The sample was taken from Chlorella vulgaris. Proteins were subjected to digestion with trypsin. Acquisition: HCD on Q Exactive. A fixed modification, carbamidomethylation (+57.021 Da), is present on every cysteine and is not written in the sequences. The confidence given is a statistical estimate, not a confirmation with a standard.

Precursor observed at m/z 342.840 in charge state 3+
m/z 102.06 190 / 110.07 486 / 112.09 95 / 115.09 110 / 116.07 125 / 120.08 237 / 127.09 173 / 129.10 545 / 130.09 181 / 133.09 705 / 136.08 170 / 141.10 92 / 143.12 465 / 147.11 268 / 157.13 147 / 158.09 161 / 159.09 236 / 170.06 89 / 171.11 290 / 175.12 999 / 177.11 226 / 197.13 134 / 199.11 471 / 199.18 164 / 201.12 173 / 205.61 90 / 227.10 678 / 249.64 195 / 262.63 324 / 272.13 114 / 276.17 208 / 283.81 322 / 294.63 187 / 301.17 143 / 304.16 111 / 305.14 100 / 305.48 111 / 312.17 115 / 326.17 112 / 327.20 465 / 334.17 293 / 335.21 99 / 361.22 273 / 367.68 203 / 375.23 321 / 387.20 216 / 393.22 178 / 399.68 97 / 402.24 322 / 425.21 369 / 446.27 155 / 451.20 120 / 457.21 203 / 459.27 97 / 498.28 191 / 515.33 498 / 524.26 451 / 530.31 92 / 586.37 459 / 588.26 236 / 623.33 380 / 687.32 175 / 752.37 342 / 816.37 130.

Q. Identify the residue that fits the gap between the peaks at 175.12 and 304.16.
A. The distance between the peaks is 129.04, which fits the residue mass of glutamate (E), 129.04.

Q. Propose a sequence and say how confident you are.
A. LPEVHM[Oxidation]ER, 0.99

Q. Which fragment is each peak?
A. 175.12 [y1], 110.07 [immonium H], 524.26 [y4-CH4SO], 623.33 [y5-CH4SO], 425.21 [y7-CH4SO++], 752.37 [y6-CH4SO], 262.63 [y4-CH4SO++], 588.26 [y4], 387.20 [y3-CH4SO], 457.21 [y7++], 102.06 [immonium E], 294.63 [y4++], 687.32 [y5], 158.09 [y1-NH3], 816.37 [y6], 451.20 [y3], 304.16 [y2], 305.48 [y7+++ isotope], 305.14 [y7+++], 399.68 [y6-H2O++], 112.09 [immonium R-NH3]